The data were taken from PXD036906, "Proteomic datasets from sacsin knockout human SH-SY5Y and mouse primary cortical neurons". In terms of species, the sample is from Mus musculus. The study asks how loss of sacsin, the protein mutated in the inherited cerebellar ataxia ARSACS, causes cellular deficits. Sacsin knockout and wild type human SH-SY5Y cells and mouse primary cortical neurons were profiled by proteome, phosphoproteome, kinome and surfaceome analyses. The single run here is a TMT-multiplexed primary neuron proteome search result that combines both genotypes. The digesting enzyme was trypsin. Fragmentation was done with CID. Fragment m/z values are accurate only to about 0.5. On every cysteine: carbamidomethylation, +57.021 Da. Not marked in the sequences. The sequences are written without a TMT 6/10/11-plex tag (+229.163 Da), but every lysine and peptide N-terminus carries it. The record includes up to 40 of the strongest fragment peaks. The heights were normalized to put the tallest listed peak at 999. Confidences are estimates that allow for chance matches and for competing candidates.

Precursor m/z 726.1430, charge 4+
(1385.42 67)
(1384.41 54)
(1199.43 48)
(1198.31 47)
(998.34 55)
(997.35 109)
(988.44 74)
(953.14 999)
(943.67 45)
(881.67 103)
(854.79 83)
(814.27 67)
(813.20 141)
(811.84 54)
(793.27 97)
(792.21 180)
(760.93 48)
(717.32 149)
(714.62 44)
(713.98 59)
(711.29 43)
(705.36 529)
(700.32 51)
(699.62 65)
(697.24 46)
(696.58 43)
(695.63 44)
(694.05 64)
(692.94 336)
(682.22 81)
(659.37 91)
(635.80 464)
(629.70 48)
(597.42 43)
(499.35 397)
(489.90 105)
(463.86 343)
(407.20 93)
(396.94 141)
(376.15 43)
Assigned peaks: y1 = 376.15 | y12²⁺ = 760.93 | y14²⁺ = 854.79 | y16²⁺ = 953.14 | y16³⁺ = 635.80 | y17²⁺ = 988.44 | y17³⁺ = 659.37 | b4 = 682.22 | b5 = 813.20 | b5²⁺ = 407.20 | b7 = 997.35 | b7²⁺ = 499.35 | b5 iso1 = 814.27 | b7 iso1 = 998.34
Possible peptides:
* NQPLMIAPVSTDNTYAVSHLGSK (prob. 90%)
Mods: only the fixed ones | Molecular formula: C122[13C]8H211N31[15N]2O39S | Theoretical neutral mass: 2900.5472 Da | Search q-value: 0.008 | From protein: Protein piccolo (Pclo, Q9QYX7) | Residues: 3911-3933 | Neutral mass: 2900.543 Da | Order taken from the database: N1-L4, P8-V9, S10-T11, D12-S22